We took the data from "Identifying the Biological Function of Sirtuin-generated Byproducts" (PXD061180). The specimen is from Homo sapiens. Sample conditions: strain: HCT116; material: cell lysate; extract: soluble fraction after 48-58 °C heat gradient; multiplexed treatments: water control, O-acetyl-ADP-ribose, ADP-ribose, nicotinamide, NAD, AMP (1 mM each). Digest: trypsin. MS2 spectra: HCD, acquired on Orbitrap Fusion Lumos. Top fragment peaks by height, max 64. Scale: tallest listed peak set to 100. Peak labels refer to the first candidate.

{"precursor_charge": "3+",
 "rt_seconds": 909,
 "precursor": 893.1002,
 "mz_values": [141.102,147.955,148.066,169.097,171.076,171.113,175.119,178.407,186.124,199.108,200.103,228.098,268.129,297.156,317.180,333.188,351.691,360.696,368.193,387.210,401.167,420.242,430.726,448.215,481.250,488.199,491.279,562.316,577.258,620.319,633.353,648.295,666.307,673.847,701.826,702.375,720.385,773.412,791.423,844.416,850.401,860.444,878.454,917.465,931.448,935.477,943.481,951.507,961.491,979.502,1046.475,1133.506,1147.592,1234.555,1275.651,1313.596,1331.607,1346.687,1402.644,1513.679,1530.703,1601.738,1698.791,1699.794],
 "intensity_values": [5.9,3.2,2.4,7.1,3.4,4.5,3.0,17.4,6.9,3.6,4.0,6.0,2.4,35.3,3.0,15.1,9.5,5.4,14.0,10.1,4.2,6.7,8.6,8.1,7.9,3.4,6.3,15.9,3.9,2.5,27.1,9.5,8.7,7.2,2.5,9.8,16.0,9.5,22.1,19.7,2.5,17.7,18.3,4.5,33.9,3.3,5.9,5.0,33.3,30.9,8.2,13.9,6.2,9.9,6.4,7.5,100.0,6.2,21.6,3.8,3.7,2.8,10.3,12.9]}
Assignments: y13 at 1331.607 | internal PAQ at 297.156 | y9 at 931.448 | b8-H2O at 961.491 | b8 at 979.502 | b4 at 633.353 | b6 at 791.423 | y14 at 1402.644 | y8 at 844.416 | b7 at 878.454 | b7-H2O at 860.444 | b5 at 720.385 | b3 at 562.316 | y3 at 333.188 | internal PAQA at 368.193 | y11 at 1133.506 | y17 isotope at 1699.794 | y17 at 1698.791 | y12 at 1234.555 | b5-H2O at 702.375 | y6 at 648.295 | b6-H2O at 773.412 | y13^2+ at 666.307 | y10 at 1046.475 | y4 at 448.215 | y13-H2O at 1313.596 | internal PA at 169.097 | b1 at 420.242 | b11 at 1275.651 | b2 at 491.279 | b12 at 1346.687 | b10 at 1147.592 | internal PA-CO at 141.102 | a8 at 951.507 | internal VA at 171.113 | internal PTSD at 401.167 | internal AQ at 200.103 | y5 at 577.258 | y15-NH3 at 1513.679 | y15 at 1530.703 | internal TP at 199.108 | internal PTSDS at 488.199 | y1 at 175.119 | y16 at 1601.738 | y14^2+ at 701.826
Matches: {"(tmtpro)-DAAASASTPAQAPTSDSPVAEDASR": "firm"}
Intensity explained: 85%
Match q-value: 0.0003
Protein match: FAD-linked sulfhydryl oxidase ALR (GFER, P55789)
Location: 43-67
Taxon: Homo sapiens
Precursor neutral mass: 2676.279 Da
Order taken from the database: P18-V19, A23-S24